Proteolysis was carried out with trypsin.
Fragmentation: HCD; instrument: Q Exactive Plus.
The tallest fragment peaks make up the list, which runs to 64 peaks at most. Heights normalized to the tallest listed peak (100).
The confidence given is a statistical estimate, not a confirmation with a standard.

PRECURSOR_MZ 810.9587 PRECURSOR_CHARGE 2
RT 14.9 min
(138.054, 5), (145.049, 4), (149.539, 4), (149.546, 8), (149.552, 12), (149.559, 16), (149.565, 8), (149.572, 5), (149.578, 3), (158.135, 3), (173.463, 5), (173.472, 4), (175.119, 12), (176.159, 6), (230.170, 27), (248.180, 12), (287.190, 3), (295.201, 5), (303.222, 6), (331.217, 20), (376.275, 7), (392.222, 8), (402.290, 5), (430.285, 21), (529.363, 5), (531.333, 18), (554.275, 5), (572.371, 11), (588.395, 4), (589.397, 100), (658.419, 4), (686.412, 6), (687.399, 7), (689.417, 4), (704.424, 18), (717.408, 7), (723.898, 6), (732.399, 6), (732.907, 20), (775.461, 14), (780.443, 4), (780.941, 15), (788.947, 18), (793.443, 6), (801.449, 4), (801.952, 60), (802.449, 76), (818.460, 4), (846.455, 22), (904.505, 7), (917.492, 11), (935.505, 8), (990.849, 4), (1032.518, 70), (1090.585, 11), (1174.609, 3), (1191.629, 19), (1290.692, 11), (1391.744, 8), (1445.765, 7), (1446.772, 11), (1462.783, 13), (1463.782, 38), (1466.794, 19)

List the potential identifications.
[+229.1629]-TVTWEAN[+0.9840]GK[+229.1629]R
Assignment confidence: confident, 99%
Competing matches: n/a

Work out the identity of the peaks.
175.119: y1 +R; 589.397: y3 +GK[+229.1629]; 704.424: y4 +N[+0.9840]; 775.461: y5 +A; 904.505: y6 +E; 1090.585: y7 +W; 1191.629: y8 +T; 1290.692: y9 +V; 331.217: b1 +[+229.1629]-T; 430.285: b2 +V; 531.333: b3 +T; 717.408: b4 +W; 846.455: b5 +E; 917.492: b6 +A; 1032.518: b7 +N[+0.9840]; 723.898: b9++ +GK[+229.1629]; 572.371: y3-NH3; 686.412: y4-H2O; 687.399: y4-NH3; 1174.609: y8-NH3; 303.222: a1; 402.290: a2; 689.417: a4; 818.460: a5; 801.952: prec-H2O++; 802.449: prec-NH3++; 230.170: cleaved tag

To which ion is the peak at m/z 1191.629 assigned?
m/z 1191.629 corresponds to y8, i.e. the last 8 residues (TWEANGKR), charge 1+.

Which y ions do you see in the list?
y1, y3, y4, y5, y6, y7, y8 and y9.

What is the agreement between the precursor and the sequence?
The calculated m/z equals 810.9591; accordingly, the error equals -0.5 ppm.